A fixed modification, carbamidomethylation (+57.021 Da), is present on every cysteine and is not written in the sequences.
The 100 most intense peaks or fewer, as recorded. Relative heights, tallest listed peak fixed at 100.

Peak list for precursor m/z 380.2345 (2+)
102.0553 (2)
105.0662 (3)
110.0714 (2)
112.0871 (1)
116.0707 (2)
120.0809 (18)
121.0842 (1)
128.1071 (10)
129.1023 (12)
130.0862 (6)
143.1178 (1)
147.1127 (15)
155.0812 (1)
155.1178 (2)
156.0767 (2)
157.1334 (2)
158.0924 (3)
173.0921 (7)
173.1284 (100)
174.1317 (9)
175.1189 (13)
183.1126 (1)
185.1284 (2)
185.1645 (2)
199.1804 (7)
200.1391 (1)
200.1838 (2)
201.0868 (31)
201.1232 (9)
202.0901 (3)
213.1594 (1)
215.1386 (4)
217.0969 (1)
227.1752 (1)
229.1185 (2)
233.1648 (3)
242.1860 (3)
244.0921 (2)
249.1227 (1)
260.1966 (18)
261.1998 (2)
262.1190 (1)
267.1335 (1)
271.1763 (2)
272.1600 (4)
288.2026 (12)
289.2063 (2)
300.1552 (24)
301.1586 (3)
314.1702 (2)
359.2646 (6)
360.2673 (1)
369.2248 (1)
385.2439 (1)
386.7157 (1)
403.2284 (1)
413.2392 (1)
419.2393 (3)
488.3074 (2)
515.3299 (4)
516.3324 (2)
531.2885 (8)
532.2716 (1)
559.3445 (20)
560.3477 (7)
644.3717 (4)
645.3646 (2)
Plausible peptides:
- SIAEVLK: 95%
Modifications: none; Calculated monoisotopic mass: 758.4538 Da; Precursor mass error: +0.8 ppm; Share of listed intensity explained: 70%; Bonds covered: 5 of 6; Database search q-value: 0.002; From protein: Small ribosomal subunit protein uS8 (rpsH, Q31L20); Taxon: Synechococcus elongatus; Stretches of unproven order: S1-I2
Ions assigned: 102.0553 is imm(E); 129.1023 is y1-H2O; 130.0862 is y1-NH3; 147.1127 is y1; 157.1334 is internal-IA-CO; 173.0921 is internal-AE-CO; 173.1284 is a2; 174.1317 is a2 isotope; 183.1126 is b2-H2O; 185.1284 is internal-IA; 185.1645 is internal-VL-CO; 201.0868 is internal-AE; 201.1232 is b2; 202.0901 is internal-AE isotope; 213.1594 is internal-VL; 229.1185 is internal-EV; 242.1860 is y2-H2O; 260.1966 is y2; 261.1998 is y2 isotope; 272.1600 is b3; 300.1552 is internal-AEV; 301.1586 is internal-AEV isotope; 314.1702 is internal-IAE; 359.2646 is y3; 360.2673 is y3 isotope; 413.2392 is internal-IAEV; 488.3074 is y4; 559.3445 is y5; 560.3477 is y5 isotope

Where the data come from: The analysed material came from Synechococcus elongatus PCC 7942 = FACHB-805. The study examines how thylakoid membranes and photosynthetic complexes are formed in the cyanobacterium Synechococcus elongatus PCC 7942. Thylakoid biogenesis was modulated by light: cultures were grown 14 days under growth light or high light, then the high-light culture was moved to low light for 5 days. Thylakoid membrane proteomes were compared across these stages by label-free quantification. Sample details: strain: PCC 7942; material: isolated thylakoid membranes; genotype: wild type; medium: BG11; treatment: growth light (40 µmol photons m-2 s-1); time: 14 days. Digestion: trypsin. The mass spectrometer used for acquisition was Q Exactive.